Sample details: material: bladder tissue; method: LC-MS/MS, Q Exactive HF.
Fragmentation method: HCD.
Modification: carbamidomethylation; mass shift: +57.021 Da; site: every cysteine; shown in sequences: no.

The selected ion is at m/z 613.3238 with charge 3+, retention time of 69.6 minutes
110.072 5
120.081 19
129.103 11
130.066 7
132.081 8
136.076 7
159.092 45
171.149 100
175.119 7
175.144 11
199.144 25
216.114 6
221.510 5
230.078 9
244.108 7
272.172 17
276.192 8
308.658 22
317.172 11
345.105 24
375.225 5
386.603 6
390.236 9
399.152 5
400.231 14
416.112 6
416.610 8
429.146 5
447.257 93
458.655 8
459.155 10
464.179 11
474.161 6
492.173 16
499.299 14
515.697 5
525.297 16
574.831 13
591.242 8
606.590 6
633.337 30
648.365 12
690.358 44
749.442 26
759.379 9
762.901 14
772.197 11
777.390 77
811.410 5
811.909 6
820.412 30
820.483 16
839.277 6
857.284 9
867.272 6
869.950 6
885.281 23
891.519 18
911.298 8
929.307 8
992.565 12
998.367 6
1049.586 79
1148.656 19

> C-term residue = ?
R (arginine).

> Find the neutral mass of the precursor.
Applying (m/z − 1.00728) × 3 yields 1836.950 Da.

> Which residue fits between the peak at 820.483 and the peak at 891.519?
The spacing of 71.036 matches alanine (A), whose residue mass is 71.037.

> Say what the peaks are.
171.149 = a2, 1049.586 = y10, 820.412 = y16(2+), 749.442 = y6, 199.144 = b2, 345.105 = internal DGGD, 1148.656 = y11, 120.081 = F immonium, 891.519 = y8, 272.172 = y2, 820.483 = y7, 525.297 = y10(2+), 400.231 = y3, 499.299 = y4, 762.901 = y15(2+), 574.831 = y11(2+), 648.365 = y12(2+), 992.565 = y9, 230.078 = internal DGG, 175.119 = y1, 811.909 = y16-H2O(2+)+i, 869.950 = y17(2+), 811.410 = y16-H2O(2+), 375.225 = y6(2+), 110.072 = H immonium

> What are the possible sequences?
VVDGGDFVGTAAHLVQPR 99%

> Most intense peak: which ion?
Identity of m/z 171.149: a2 - the first 2 residues (VV), charge 1+, minus CO.

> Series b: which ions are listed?
b2.